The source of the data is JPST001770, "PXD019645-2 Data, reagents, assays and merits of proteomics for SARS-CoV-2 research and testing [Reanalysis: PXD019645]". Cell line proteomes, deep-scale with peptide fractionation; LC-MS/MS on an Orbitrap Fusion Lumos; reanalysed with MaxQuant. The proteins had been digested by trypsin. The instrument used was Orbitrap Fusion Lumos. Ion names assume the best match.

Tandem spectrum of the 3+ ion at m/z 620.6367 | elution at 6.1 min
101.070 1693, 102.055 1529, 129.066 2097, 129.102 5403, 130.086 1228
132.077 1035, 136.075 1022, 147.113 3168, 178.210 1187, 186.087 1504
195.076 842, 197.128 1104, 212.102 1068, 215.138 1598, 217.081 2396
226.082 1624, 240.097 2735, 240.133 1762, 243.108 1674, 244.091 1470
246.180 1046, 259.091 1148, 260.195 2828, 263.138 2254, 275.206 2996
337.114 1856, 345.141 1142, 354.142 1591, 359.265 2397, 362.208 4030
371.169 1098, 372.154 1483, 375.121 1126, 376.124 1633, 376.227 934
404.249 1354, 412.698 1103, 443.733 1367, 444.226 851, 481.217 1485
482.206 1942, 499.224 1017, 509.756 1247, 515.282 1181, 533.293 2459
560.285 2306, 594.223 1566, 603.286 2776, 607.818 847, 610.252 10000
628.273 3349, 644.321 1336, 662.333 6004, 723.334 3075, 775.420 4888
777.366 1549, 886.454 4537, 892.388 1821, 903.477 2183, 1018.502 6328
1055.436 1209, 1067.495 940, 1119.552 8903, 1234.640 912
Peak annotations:
ion	m/z
y1	147.11
y2	275.21
y3	404.25
y4	533.29
y5	662.33
y6	775.42
y7	903.48
y8	1018.50
y8++	509.76
y9	1119.55
y9++	560.29
b3	371.17
b4	499.22
b5	628.27
y1-H2O	129.10
y1-NH3	130.09
y4-H2O	515.28
y5-H2O	644.32
y7-NH3	886.45
y7-NH3++	443.73
y10-H2O++	607.82
b2-NH3	240.10
b3-NH3	354.14
b4-H2O	481.22
b4-NH3	482.21
b5-H2O	610.25
b6-H2O	723.33
a1	101.07
int IT-H2O	197.13
int IT	215.14
int TD	217.08
int QN	243.11
int DQ	244.09
int EE	259.09
int TDQ	345.14
imm E	102.06
Ranked matches: {"QQNQEITDQLEEEKK": "secure, 99%"}
Chemical formula: C76H126N22O32 | Cleavages seen: 12 of 14 | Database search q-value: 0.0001 | Observed mass: 1858.888 Da